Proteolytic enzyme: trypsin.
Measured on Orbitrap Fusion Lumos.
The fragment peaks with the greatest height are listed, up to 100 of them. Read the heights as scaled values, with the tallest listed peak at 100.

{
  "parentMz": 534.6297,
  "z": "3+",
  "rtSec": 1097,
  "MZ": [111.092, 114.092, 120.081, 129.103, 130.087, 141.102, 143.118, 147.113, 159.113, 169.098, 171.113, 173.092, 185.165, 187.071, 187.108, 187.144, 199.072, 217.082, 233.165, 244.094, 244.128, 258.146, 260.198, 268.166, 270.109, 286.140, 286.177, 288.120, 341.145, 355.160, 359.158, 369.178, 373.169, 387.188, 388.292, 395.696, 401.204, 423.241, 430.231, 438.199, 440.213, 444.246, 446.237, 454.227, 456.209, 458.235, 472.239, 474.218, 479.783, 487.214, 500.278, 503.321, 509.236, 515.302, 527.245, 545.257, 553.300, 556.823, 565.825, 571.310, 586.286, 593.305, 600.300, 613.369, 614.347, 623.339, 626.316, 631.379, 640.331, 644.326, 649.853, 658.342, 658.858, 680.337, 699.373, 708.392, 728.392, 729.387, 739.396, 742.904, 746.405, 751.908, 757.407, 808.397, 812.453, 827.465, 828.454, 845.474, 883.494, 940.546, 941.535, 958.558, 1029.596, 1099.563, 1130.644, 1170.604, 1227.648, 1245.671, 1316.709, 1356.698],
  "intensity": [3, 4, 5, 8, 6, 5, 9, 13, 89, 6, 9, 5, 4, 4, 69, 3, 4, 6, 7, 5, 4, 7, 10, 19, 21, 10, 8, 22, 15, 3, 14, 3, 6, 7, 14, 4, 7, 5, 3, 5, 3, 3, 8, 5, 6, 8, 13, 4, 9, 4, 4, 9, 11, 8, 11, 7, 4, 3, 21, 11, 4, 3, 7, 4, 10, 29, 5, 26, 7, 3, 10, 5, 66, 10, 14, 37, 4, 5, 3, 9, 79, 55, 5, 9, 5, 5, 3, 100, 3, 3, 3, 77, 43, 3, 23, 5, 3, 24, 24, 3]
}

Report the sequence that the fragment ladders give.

The precursor at m/z 534.6297, charge 3+, has a neutral mass of 1600.867 Da.

y ladder from the C-terminus, baseline water + proton = 19.018:
y1 147.113: +128.095 = K
y2 260.198: +113.085 = L/I
y3 388.292: +128.094 = K
y4 503.321: +115.029 = D
y5 631.379: +128.058 = Q
y6 746.405: +115.026 = D
y7 845.474: +99.069 = V
y8 958.558: +113.084 = L/I
y9 1029.596: +71.038 = A
y10 1130.644: +101.048 = T
y11 1245.671: +115.027 = D
y12 1316.709: +71.038 = A
The last y ion falls 285.17 short of MH+, which corresponds to possibly V + W (order not shown)

b ladder (N-terminus first), start = proton (1.007):
b2 187.108: +186.101 = possibly S + V (order not shown)
b3 286.177: +99.069 = V
b? 472.239: +186.062 = possibly W, or A + D, or E + G (order not shown)
b? 644.326: +172.087 = possibly A + T (order not shown)
b? 757.407: +113.081 = L/I
b? 1099.563: +342.156 = an unassigned stretch

Partial sequence: [186.101]VADTALVDQDKLK. Any L could be I.

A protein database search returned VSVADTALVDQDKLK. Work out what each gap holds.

Gap 186.101 -> VS (186.100)
Calculated mass 1600.867 Da; observed 1600.867 Da.

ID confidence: 99%
Labelled peaks: y7 at 845.474, a2 at 159.113, y6 at 746.405, y8 at 958.558, b2 at 187.108, y12(2+) at 658.858, y14(2+) at 751.908, y9 at 1029.596, y13(2+) at 708.392, y11(2+) at 623.339, y5 at 631.379, y11 at 1245.671, y12 at 1316.709, y10 at 1130.644, int(ADT) at 288.120, y10(2+) at 565.825, int(ADT-H2O) at 270.109, b3-H2O at 268.166, y3 at 388.292, int(ADTA) at 359.158, b5 at 472.239, y1 at 147.113, int(VAD) at 286.140, y2 at 260.198, y12-H2O(2+) at 649.853, y5-NH3 at 614.347, y8(2+) at 479.783, y4 at 503.321, int(VA) at 171.113, y14-H2O(2+) at 742.904, int(VA-CO) at 143.118, y1-H2O at 129.103, y9(2+) at 515.302, b3 at 286.177, int(DTAL) at 401.204, int(VADT) at 387.188, int(SVA) at 258.146, b2-H2O at 169.098, y1-NH3 at 130.087, int(DT) at 217.082, y7(2+) at 423.241, int(TA) at 173.092, b7-H2O at 626.316, y7-H2O at 827.465, b5-H2O at 454.227, b8 at 757.407, int(DQ) at 244.094, int(DT-H2O) at 199.072, int(DQDK) at 487.214, int(AD) at 187.071, y5-H2O at 613.369, b14(2+) at 728.392, int(DK) at 244.128, a5 at 444.246, b8-H2O at 739.396, y7-NH3 at 828.454, b7 at 644.326, y8-NH3 at 941.535, y10-H2O(2+) at 556.823, y8-H2O at 940.546, b11 at 1099.563
Probably co-isolated: LFQSFPSSR/2 at m/z 534.78, with y4 at 446.237, y5 at 593.305, y6 at 680.337, y7 at 808.397